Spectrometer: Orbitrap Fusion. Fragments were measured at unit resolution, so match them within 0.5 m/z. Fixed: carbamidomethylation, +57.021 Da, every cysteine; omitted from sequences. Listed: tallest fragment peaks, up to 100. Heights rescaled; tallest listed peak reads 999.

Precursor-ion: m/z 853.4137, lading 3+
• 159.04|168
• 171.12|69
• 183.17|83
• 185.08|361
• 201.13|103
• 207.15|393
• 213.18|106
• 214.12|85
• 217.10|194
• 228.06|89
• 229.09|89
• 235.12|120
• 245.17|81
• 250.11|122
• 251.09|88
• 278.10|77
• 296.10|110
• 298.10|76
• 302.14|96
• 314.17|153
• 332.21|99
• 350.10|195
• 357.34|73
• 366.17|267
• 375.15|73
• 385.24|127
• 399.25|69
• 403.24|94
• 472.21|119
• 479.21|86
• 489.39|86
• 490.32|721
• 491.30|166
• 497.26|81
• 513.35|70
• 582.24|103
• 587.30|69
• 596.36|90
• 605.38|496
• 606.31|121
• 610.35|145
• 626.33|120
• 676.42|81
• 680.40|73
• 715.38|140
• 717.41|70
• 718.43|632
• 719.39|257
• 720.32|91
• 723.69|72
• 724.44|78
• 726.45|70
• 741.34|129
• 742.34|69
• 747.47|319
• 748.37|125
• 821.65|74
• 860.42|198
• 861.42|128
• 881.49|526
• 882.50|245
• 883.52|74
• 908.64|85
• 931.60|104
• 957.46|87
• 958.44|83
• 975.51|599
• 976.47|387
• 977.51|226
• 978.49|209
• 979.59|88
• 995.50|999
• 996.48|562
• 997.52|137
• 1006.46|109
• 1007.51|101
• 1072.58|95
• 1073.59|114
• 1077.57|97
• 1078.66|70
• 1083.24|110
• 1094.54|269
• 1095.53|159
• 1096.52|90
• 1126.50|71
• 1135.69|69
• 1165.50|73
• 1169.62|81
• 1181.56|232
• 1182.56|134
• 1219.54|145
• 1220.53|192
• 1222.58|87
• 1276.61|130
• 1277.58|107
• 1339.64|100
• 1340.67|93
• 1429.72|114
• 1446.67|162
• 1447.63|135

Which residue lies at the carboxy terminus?
Arginine (R)

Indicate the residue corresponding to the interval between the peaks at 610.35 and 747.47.
A residue mass of 137.06, that of histidine (H), matches the observed gap of 137.12.

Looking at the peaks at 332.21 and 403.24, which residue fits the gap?
The spacing of 71.03 matches alanine (A), whose residue mass is 71.04.

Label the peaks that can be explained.
y1: 185.08
y2: 332.21
y3: 403.24
y4: 490.32
y5: 605.38
y6: 718.43
y7: 881.49
y8: 995.50
y9: 1094.54
y10: 1181.56
y12: 1339.64
b2: 235.12
b3: 350.10
b4: 497.26
b5: 610.35
b6: 747.47
b7: 860.42
b8: 975.51
b9: 1072.58
b10: 1219.54
b11: 1276.61
y2-H2O: 314.17
y3-H2O: 385.24
y5-H2O: 587.30
y9-NH3: 1077.57
b2-H2O: 217.10
b4-H2O: 479.21
b8-H2O: 957.46
b12-H2O++: 680.40
b13-H2O: 1446.67
a2: 207.15
y4 iso1: 491.30
y5 iso1: 606.31
y6 iso1: 719.39
b6 iso1: 748.37
b7 iso1: 861.42
y7 iso1: 882.50
b8 iso1: 976.47
y8 iso1: 996.48
y9 iso1: 1095.53
y10 iso1: 1182.56
b11 iso1: 1277.58
y12 iso1: 1340.67
b13-H2O iso1: 1447.63

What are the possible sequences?
SFDFIHLDPFGTSVNYLDSAFR[+10.0083]
Certainty: 99%